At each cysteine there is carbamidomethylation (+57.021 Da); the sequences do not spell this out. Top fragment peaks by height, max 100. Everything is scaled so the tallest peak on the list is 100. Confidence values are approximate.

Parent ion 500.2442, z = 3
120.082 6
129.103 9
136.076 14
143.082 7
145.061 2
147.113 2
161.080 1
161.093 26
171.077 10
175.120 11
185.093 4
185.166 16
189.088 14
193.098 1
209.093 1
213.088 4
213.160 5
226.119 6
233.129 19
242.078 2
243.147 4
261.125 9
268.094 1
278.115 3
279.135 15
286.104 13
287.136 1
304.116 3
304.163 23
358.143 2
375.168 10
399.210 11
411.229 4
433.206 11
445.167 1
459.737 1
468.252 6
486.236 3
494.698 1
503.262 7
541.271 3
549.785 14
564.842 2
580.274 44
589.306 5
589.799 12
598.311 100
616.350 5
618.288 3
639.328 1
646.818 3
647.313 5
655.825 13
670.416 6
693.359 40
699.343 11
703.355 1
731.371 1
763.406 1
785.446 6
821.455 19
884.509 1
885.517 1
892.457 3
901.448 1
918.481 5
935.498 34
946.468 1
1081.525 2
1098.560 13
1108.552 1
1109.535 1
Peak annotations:
* 175.120 = y(1)+
* 304.163 = y(2)+
* 433.206 = y(3)+
* 580.274 = y(4)+
* 693.359 = y(5)+
* 821.455 = y(6)+
* 411.229 = y(6)++
* 935.498 = y(7)+
* 468.252 = y(7)++
* 1098.560 = y(8)+
* 549.785 = y(8)++
* 598.311 = y(9)++
* 399.210 = y(9)+++
* 655.825 = y(10)++
* 699.343 = y(11)++
* 189.088 = b(2)+
* 304.116 = b(3)+
* 287.136 = y(2)-NH3+
* 459.737 = y(7)-NH3++
* 541.271 = y(8)-NH3++
* 589.306 = y(9)-H2O++
* 589.799 = y(9)-NH3++
* 646.818 = y(10)-H2O++
* 647.313 = y(10)-NH3++
* 171.077 = b(2)-H2O+
* 286.104 = b(3)-H2O+
* 901.448 = b(8)-H2O+
* 161.093 = a(2)+
* 185.093 = DP-CO internal
* 213.088 = DP internal
* 233.129 = PY-CO internal
* 243.147 = NK internal
* 261.125 = PY internal
* 278.115 = YN internal
* 375.168 = PYN internal
* 503.262 = PYNK internal
* 616.350 = PYNKL internal
* 120.082 = imm(F)
* 136.076 = imm(Y)
Candidate sequences:
1. TSDPYNKLFEER (very strong, 99%)
Modified residues: none
Formula: C66H99N17O23
Error: +0.5 ppm
Bonds covered: 11 of 11
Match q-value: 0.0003
Observed mass: 1497.711 Da
Order not fixed by the main ion series: none

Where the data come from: Protease: trypsin. Acquisition details: instrument Q Exactive, fragmentation HCD.